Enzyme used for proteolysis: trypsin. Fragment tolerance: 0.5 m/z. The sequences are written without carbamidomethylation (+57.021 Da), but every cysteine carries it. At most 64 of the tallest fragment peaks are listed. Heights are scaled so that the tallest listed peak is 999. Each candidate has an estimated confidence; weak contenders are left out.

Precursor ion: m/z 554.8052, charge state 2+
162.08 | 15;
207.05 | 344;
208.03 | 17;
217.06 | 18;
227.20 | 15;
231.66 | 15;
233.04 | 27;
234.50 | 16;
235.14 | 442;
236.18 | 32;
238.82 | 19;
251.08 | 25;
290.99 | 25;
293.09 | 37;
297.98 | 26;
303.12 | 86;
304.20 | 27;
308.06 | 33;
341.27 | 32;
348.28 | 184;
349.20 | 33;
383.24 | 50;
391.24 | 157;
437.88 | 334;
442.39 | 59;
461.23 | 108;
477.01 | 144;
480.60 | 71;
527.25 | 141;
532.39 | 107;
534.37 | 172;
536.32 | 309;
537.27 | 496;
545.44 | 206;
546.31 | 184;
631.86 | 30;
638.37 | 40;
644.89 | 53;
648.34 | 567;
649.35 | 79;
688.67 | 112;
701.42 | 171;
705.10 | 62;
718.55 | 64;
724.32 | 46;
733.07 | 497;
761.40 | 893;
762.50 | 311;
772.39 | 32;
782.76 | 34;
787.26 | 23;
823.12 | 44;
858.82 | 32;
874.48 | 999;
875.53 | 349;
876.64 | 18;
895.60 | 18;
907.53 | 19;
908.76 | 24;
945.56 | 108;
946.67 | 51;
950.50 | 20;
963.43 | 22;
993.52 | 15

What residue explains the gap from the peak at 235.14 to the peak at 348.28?
Between the peaks lies a gap of 113.14, matching leucine or isoleucine (L/I), for which the residue mass is 113.08.

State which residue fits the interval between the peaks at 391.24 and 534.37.
It works out to 143.13, which fits glutamate (E) with methylation (residue mass 143.06).

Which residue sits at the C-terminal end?
Lysine, written K.

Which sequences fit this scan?
1) YAILNE[Methyl]PFK, highly likely

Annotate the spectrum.
- 391.24: y3
- 534.37: y4
- 648.34: y5
- 761.40: y6
- 874.48: y7
- 437.88: y7 2+
- 945.56: y8
- 235.14: b2
- 348.28: b3
- 461.23: b4
- 217.06: b2-H2O
- 701.42: b6-NH3
- 207.05: a2
- 649.35: y5 isotope
- 762.50: y6 isotope
- 875.53: y7 isotope
- 946.67: y8 isotope